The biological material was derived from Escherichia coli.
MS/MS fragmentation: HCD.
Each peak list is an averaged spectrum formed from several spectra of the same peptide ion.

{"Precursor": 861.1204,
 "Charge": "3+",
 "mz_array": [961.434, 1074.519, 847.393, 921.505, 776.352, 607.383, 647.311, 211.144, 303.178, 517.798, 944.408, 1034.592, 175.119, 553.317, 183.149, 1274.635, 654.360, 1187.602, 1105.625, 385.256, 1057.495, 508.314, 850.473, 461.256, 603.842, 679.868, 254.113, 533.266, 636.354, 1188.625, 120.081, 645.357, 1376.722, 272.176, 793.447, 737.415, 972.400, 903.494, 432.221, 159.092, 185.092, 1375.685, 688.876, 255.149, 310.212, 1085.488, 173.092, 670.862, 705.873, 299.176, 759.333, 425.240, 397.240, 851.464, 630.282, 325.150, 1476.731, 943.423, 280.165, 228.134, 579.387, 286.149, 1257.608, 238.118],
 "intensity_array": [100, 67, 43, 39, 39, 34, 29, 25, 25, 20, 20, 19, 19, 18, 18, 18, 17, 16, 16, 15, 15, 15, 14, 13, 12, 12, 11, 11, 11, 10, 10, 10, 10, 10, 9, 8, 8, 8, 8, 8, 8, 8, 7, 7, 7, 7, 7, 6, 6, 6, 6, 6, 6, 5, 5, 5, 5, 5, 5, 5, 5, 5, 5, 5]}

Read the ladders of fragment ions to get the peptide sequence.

The precursor ion at m/z 861.1204 carries charge 3+, so its neutral mass is 2580.339 Da.

Starting from water plus a proton (19.018), the y series reads from the C-terminus:
y1 175.119: +156.101 = R
y2 303.178: +128.059 = Q
y3 432.221: +129.043 = E
y4 533.266: +101.045 = T
y5 647.311: +114.045 = N
y6 776.352: +129.041 = E
y7 847.393: +71.041 = A
y8 961.434: +114.041 = N
y9 1074.519: +113.085 = L/I
y10 1187.602: +113.083 = L/I
y11 1274.635: +87.033 = S
y12 1375.685: +101.050 = T
y13 1476.731: +101.046 = T
From the last y ion to the whole peptide (MH+): 1104.62 = a stretch of undetermined residues

b ions, from the N-terminus, starting at a proton (1.007):
b2 211.144: +210.137 = a gap that could be L/I + P
b ion 508.314: +297.170 = a stretch of undetermined residues
b ion 607.383: +99.069 = V
b ion 793.447: +186.064 = a gap that could be W, or A + D, or E + G
b ion 850.473: +57.026 = G
b ion 921.505: +71.032 = A
b ion 1034.592: +113.087 = L/I
b ion 1105.625: +71.033 = A

Together the steps give [gap 210.137][gap 297.170]V[gap 186.064]GALATTSLLNAENTEQR, with each open stretch written as its mass. Leu and Ile weigh the same, so both are written L.

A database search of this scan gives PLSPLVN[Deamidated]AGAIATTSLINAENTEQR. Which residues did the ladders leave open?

- PL: calculated 210.137, observed 210.137
- SPL: calculated 297.169, observed 297.170
- N[Deamidated]A: calculated 186.064, observed 186.064
Its calculated mass is 2580.340 Da, and the precursor gives 2580.339.

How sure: 99%
Marked peaks: {"y1 +R": 175.119, "y2 +Q": 303.178, "y3 +E": 432.221, "y4 +T": 533.266, "y5 +N": 647.311, "y6 +E": 776.352, "y7 +A": 847.393, "y8 +N": 961.434, "y9 +I": 1074.519, "y10 +L": 1187.602, "y11 +S": 1274.635, "y12 +T": 1375.685, "y13 +T": 1476.731, "b2 +PL": 211.144, "b5 +SPL": 508.314, "b6 +V": 607.383, "b8 +N[Deamidated]A": 793.447, "b9 +G": 850.473, "b10 +A": 921.505, "b11 +I": 1034.592, "b12 +A": 1105.625, "y2-NH3": 286.149, "y5-NH3": 630.282, "y6-NH3": 759.333, "y8-H2O": 943.423, "y8-NH3": 944.408, "y9-NH3": 1057.495, "y11-NH3": 1257.608, "b3-H2O": 280.165, "b10-H2O": 903.494, "a2": 183.149, "a6": 579.387, "int(AT)": 173.092, "int(SP)": 185.092, "int(IN)": 228.134, "int(INA)": 299.176, "int(PLV)": 310.212, "int(SPLV)": 397.240, "int(PLVN[Deamidated])": 425.240, "b9 isotope": 851.464, "y10 isotope": 1188.625}